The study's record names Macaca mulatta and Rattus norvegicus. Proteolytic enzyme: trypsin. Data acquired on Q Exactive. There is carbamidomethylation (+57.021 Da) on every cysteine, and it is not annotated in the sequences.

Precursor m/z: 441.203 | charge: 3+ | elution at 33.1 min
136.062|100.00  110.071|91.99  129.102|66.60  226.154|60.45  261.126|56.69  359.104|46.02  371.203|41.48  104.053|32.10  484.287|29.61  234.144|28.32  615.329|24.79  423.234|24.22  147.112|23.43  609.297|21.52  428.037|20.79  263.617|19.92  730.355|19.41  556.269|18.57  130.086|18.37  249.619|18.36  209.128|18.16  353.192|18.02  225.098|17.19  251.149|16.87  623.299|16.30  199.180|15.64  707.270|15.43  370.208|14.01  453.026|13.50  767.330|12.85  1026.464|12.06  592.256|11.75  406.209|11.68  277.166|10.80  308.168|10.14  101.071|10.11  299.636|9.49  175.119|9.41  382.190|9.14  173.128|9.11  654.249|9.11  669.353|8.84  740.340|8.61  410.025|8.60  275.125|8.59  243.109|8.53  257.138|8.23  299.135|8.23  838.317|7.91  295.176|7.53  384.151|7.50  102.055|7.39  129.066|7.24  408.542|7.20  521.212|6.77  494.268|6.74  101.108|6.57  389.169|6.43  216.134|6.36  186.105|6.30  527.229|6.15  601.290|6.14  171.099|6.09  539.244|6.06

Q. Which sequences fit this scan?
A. KPS(+79.97)QADMLHSK
Match confidence: 99%

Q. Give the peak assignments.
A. 101.071 is imm. Q | 101.108 is a1 | 104.053 is imm. M | 110.071 is imm. H | 129.102 is y1-H2O | 130.086 is y1-NH3 | 147.112 is y1 | 186.105 is y3^2+ | 209.128 is b2-NH3 | 216.134 is y2-H2O | 225.098 is int HS | 226.154 is b2 | 234.144 is y2 | 251.149 is int LH | 295.176 is b3-H3PO4 | 308.168 is y5^2+ | 353.192 is y3-H2O | 371.203 is y3 | 382.190 is int MLH | 408.542 is precursor-H3PO4^3+ | 423.234 is b4-H3PO4 | 484.287 is y4 | 494.268 is b5-H3PO4 | 521.212 is b4 | 609.297 is b6-H3PO4 | 615.329 is y5 | 707.270 is b6 | 730.355 is y6 | 740.340 is b7-H3PO4 | 838.317 is b7